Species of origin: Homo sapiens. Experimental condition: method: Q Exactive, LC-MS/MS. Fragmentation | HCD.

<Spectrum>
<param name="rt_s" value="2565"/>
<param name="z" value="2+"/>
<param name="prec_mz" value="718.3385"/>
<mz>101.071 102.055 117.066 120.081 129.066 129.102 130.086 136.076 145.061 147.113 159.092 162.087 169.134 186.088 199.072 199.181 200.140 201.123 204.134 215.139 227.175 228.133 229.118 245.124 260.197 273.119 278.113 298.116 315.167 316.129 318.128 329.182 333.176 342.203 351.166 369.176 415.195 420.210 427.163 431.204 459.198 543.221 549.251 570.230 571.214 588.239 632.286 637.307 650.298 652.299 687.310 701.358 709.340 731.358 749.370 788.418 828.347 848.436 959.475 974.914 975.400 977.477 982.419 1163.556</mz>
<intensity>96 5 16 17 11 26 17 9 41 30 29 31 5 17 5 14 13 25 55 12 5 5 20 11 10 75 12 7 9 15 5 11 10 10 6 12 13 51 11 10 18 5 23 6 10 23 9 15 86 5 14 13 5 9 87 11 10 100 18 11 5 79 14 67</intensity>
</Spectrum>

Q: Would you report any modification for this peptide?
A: No.

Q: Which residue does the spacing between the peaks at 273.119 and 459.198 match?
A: gap=186.079; residue=tryptophan (W); residue mass=186.079

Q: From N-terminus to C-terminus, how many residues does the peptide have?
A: Its length is 13 residues.

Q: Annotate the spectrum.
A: 101.071 = immonium Q; 102.055 = immonium E; 117.066 = a2; 129.102 = y1-H2O; 130.086 = y1-NH3; 145.061 = b2; 147.113 = y1; 159.092 = immonium W; 186.088 = internal GQ; 201.123 = internal VT; 204.134 = y2; 229.118 = internal EV; 245.124 = a3; 273.119 = b3; 298.116 = internal WE-H2O; 315.167 = y3-H2O; 316.129 = internal WE; 318.128 = internal TES; 333.176 = y3; 415.195 = internal WEV; 420.210 = y4; 431.204 = a4; 459.198 = b4; 549.251 = y5; 570.230 = b5-H2O; 571.214 = b5-NH3; 588.239 = b5; 632.286 = y6-H2O; 637.307 = y11-H2O(2+); 650.298 = y6; 687.310 = b6; 709.340 = parent-H2O(2+); 731.358 = y7-H2O; 749.370 = y7; 848.436 = y8; 959.475 = y9-H2O; 977.477 = y9; 1163.556 = y10

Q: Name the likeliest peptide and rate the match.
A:
1) SGQWEVVTESEGK | high, 99%

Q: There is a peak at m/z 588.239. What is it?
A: m/z 588.239 represents b5, namely the first 5 residues (SGQWE), charge 1+.

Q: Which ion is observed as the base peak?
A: What appears at m/z 848.436 is y8, namely the last 8 residues (VVTESEGK), charge 1+.

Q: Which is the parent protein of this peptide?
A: Flavin-containing monooxygenase 5 (FMO5, P49326), residues 123 to 135.

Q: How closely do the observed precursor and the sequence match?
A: Using the theoretical m/z of 718.3386, one obtains an error of -0.2 ppm.